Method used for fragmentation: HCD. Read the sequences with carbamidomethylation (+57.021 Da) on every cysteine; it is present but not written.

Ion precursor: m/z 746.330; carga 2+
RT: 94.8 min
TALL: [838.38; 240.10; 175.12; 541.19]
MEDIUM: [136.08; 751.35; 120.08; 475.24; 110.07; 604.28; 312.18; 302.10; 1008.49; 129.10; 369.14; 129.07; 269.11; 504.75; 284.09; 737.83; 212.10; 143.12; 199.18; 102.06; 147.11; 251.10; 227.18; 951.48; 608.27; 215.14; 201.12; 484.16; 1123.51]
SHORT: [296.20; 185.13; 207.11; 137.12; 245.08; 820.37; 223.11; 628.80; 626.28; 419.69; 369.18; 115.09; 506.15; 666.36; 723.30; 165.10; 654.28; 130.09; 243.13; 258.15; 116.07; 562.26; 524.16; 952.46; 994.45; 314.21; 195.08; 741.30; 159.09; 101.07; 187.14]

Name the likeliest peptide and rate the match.
- [Gln->pyro-Glu]-QQEDGISFEYHR, 99%

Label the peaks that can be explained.
101.07 [imm(Q)] | 102.06 [imm(E)] | 110.07 [imm(H)] | 120.08 [imm(F)] | 136.08 [imm(Y)] | 175.12 [y1] | 201.12 [int IS] | 212.10 [a2] | 240.10 [b2] | 245.08 [int ED] | 258.15 [int GIS] | 284.09 [int EDG-H2O] | 302.10 [int EDG] | 312.18 [y2] | 369.14 [b3] | 419.69 [y6 2+] | 475.24 [y3] | 484.16 [b4] | 504.75 [y8 2+] | 524.16 [b5-NH3] | 541.19 [b5] | 562.26 [y9 2+] | 604.28 [y4] | 626.28 [a6] | 654.28 [b6] | 723.30 [b7-H2O] | 751.35 [y5] | 820.37 [y6-H2O] | 838.38 [y6] | 1008.49 [y8] | 1123.51 [y9]

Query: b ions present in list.
b2, b3, b4, b5 and b6.